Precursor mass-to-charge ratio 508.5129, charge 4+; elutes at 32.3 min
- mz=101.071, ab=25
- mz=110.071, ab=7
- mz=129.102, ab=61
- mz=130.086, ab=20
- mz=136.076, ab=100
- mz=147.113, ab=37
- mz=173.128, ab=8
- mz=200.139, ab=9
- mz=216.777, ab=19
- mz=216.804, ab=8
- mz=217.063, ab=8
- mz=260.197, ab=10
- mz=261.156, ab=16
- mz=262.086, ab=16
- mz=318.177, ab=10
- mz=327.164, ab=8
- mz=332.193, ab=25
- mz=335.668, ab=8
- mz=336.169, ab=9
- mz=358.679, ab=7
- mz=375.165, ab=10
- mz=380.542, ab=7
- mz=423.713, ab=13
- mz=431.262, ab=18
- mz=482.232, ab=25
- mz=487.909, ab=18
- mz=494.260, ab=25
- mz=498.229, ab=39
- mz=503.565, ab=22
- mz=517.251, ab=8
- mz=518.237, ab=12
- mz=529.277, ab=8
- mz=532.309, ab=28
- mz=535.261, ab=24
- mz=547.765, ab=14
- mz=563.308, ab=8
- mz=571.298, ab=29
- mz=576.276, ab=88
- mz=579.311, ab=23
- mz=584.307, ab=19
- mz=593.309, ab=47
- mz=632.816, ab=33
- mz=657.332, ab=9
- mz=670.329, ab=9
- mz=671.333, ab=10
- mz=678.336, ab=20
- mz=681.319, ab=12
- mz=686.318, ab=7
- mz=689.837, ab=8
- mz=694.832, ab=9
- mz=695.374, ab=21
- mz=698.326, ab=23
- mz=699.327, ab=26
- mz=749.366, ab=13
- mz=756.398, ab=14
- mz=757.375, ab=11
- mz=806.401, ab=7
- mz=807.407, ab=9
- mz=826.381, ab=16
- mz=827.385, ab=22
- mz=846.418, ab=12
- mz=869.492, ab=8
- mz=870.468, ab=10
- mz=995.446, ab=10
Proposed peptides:
* TASRWRQTPTPADTESVK (90%)
Chemical formula: C86H139N27O30 | Mass error: +2.2 ppm | Cleavages seen: 6 of 17 | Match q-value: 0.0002 | From protein: Dystonin (Dst, Q91ZU6) | Protein positions: 4466-4483 | Measured neutral mass: 2030.022 Da | Order not fixed by the main ion series: T1-T8, P9-T10, T14-V17
Matched peaks:
* 129.10 = y(1)-H2O+
* 593.31 = b(10)++
* 147.11 = y(1)+
* 101.07 = immonium Q
* 494.26 = b(8)++
* 678.34 = y(6)+
* 130.09 = y(1)-NH3+
* 584.31 = b(10)-H2O++
* 749.37 = y(7)+
* 423.71 = y(8)++
* 846.42 = y(8)+
* 563.31 = y(5)+

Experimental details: Origin (species): Mus musculus. Label-free total protein approach proteomics comparing young (1 month) and aged (22 month) mouse brains. Hippocampus, frontal cortex and cerebellum from five animals per age group were analysed to assess age-related changes in energy metabolism and neurotransmission proteins. The sample: strain: C57BL/10J; extract: SDS lysate, MED FASP LysC and trypsin digest. The digest was prepared with trypsin. The fragmentation method was HCD, and the measurements were made on Q Exactive HF.